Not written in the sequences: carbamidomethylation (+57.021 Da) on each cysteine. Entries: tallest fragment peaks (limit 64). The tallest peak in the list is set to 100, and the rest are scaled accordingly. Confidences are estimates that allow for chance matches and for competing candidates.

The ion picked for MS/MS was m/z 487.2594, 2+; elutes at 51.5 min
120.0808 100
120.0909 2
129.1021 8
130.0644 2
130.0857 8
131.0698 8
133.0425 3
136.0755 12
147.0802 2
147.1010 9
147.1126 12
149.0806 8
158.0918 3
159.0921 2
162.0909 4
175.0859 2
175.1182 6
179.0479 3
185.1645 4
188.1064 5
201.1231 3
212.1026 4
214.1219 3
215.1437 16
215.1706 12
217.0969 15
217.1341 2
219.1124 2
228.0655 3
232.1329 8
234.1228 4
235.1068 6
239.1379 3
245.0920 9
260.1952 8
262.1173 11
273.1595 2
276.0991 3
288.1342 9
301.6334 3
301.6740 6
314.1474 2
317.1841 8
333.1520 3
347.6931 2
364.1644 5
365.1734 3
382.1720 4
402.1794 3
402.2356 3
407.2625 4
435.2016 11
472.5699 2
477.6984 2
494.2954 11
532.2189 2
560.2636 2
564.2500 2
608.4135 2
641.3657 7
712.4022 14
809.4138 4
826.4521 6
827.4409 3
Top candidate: FNAFSFLK, probability 0.99
PTMs: none | Calculated monoisotopic mass: 972.5069 Da | Error: -2.7 ppm | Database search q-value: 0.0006 | Species: Mus musculus | Observed mass: 972.504 Da | Residues whose order the peaks leave open: none
Peak labels: 147.1126: y1, 260.1952: y2, 407.2625: y3, 494.2954: y4, 641.3657: y5, 712.4022: y6, 826.4521: y7, 262.1173: b2, 333.1520: b3, 129.1021: y1-H2O, 130.0857: y1-NH3, 239.1379: y4-NH3²⁺, 347.6931: y6-H2O²⁺, 245.0920: b2-NH3, 234.1228: a2, 217.0969: FS-H2O internal, 219.1124: AF internal, 235.1068: FS internal, 364.1644: FSF-H2O internal, 382.1720: FSF internal, 120.0808: imm. F

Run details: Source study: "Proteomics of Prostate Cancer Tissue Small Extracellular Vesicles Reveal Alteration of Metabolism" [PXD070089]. The sample was sourced from Mus musculus. Recorded for this sample: material: prostate tissue small extracellular vesicles; extract: ultracentrifugation with iodixanol density cushion. Digestion was done with trypsin. MS instrument: Q Exactive HF | fragmentation: HCD.